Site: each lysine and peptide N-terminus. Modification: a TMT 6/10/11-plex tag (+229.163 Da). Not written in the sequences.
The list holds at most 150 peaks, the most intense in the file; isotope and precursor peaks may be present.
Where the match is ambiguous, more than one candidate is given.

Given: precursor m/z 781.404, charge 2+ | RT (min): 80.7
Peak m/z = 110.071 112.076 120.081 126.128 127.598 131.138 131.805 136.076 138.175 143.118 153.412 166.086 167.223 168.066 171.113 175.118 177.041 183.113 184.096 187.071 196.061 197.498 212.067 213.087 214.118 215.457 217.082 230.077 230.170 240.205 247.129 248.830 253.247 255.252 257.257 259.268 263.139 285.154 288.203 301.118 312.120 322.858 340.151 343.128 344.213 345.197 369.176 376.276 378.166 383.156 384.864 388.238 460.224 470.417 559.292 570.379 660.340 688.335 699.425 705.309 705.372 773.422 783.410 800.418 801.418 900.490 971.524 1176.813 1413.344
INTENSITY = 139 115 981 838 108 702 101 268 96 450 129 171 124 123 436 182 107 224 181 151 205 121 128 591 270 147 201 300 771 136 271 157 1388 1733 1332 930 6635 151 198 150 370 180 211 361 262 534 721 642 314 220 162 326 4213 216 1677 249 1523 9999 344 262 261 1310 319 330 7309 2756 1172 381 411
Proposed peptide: DDVELVAVNDPF, probability 0.99
Modified residues: only the fixed ones
Formula: C67[13C]4H109N14[15N]O24
Calculated mass: 1560.7874 Da
Bonds covered: 10 of 11
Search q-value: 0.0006
Measured neutral mass: 1560.793 Da
Order not shown by the fragments: V8-N9
Ion assignments:
imm F: 120.081
reporter: 126.128
reporter: 131.138
internal VA-CO: 143.118
y1: 166.086
internal VA: 171.113
internal DP: 213.087
internal VN: 214.118
internal ND: 230.077
whole tag: 230.170
y2: 263.139
internal AVN: 285.154
b1: 345.197
y3: 378.166
b2: 460.224
b3: 559.292
a4: 660.340
b4: 688.335
a5: 773.422
b5-H2O: 783.410
b5: 801.418
b6: 900.490
b7: 971.524

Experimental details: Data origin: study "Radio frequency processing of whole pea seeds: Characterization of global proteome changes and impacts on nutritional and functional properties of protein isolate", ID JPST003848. This one is from Lathyrus oleraceus subsp. oleraceus. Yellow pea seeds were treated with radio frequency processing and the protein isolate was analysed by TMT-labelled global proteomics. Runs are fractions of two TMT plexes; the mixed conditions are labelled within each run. Proteins were cut into peptides with trypsin. Instrument for these spectra: Q Exactive.